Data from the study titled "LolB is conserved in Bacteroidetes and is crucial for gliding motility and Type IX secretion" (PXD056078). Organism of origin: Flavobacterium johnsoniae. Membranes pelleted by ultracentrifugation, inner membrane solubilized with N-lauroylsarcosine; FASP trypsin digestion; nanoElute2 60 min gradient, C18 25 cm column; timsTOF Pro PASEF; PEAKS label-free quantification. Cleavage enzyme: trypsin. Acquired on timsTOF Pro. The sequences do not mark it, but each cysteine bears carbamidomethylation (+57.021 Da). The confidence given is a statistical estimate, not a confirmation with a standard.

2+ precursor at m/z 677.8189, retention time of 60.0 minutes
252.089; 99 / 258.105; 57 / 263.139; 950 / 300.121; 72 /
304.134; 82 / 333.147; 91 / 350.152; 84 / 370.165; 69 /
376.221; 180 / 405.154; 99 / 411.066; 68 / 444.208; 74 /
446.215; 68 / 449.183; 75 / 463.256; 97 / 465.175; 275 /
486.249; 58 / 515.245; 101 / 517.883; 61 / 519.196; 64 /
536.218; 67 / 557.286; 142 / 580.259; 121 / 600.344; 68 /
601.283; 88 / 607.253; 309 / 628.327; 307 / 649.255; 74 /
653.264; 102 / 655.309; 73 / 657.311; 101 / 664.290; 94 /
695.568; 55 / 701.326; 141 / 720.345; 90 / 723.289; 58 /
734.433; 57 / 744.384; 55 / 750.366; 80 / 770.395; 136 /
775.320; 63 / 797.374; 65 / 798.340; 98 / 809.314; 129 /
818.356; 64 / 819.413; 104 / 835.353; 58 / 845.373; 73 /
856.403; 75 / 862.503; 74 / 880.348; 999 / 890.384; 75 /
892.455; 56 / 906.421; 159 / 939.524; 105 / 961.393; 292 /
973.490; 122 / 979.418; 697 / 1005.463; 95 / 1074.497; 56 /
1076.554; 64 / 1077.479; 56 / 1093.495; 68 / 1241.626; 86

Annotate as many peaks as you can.
mz,ion
263.139,y2+ +PF
376.221,y3+ +L
819.413,y8+
1076.554,y10+ +WA
465.175,b3+ +DYW
536.218,b4+ +A
607.253,b5+ +A
809.314,b7+ +SD
880.348,b8+ +A
979.418,b9+ +V
961.393,b9-H2O+
1074.497,b10-H2O+
350.152,int YW

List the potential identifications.
DYWAASDAVLPF
Reliability: very high

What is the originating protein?
TonB-linked outer membrane protein, SusC/RagA family (SAMN05444388_102376, A0A1M5J463), residues 953 to 964 (shared; other genes: 1).

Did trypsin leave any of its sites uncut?
Zero missed sites.

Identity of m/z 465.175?
The peak at m/z 465.175 is assigned to b3+, which represents the first 3 residues (DYW), charge 1+.

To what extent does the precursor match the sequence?
With a calculated m/z of 677.8193, the error comes to -0.6 ppm.